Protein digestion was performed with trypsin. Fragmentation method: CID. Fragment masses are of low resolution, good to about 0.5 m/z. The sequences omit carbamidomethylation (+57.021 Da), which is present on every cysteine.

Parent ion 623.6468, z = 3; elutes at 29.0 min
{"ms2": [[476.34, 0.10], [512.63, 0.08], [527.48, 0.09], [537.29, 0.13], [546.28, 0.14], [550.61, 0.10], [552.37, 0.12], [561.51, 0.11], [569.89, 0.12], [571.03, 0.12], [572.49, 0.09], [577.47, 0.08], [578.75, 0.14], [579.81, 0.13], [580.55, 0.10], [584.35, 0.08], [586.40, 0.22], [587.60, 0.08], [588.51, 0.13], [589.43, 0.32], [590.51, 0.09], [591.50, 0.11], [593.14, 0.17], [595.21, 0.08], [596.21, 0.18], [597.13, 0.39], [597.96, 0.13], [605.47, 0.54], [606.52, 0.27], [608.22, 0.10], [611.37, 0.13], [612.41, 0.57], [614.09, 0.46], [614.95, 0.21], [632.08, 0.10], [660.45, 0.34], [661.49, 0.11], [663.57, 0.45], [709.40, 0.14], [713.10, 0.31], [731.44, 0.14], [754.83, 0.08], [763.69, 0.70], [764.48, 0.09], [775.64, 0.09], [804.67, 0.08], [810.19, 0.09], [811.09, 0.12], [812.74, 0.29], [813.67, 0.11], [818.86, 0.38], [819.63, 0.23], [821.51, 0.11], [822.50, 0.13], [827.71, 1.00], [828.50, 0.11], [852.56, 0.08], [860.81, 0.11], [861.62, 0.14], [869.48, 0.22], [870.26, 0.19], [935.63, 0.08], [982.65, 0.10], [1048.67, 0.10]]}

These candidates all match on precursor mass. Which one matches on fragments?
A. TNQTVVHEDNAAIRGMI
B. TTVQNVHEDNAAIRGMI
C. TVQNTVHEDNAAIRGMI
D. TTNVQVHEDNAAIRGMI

Result: A, TNQTVVHEDNAAIRGMI. Compare the matched b and y ions: 14 for A, 11 for B, 11 for C and 11 for D.

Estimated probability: 99%
Fragment annotation: 476.34 y4 | 512.63 b9^2 | 569.89 b10^2 | 589.43 y5 | 590.51 y5 13C | 605.47 b11^2 | 614.09 y11^2 | 660.45 y6 | 661.49 y6 13C | 663.57 y12^2 | 713.10 y13^2 | 731.44 y7 | 763.69 y14^2 | 775.64 b14^2 | 827.71 y15^2 | 869.48 b16^2